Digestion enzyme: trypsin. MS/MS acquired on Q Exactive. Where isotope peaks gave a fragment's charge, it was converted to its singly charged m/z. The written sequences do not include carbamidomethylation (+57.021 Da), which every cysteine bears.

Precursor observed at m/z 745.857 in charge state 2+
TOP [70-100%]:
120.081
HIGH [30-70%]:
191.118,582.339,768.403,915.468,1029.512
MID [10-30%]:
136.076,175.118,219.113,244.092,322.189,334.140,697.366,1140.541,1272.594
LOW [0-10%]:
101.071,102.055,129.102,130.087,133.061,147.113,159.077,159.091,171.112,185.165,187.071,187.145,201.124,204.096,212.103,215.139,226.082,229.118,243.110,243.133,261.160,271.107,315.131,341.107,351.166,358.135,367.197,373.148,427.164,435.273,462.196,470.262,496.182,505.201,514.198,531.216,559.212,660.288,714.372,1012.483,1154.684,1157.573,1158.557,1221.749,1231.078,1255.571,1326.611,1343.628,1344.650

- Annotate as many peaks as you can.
  Q immonium at 101.071, F immonium at 120.081, internal AD-CO at 159.077, y1 at 175.118, internal AD at 187.071, a2 at 191.118, b2 at 219.113, internal QN at 243.110, internal DQ at 244.092, internal FL at 261.160, internal ADQ at 315.131, y2 at 322.189, b3 at 334.140, internal DQN at 358.135, y3 at 435.273, b4 at 462.196, internal DQNF at 505.201, b5-NH3 at 559.212, y4 at 582.339, y5 at 697.366, y6 at 768.403, y7 at 915.468, y8-NH3 at 1012.483, y8 at 1029.512, y9-NH3 at 1140.541, y9 at 1157.573, y10-NH3 at 1255.571, y10 at 1272.594, y11-NH3 at 1326.611, y11 at 1343.628

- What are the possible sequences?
  FADQNFADFLFR
Confidence: high, 99%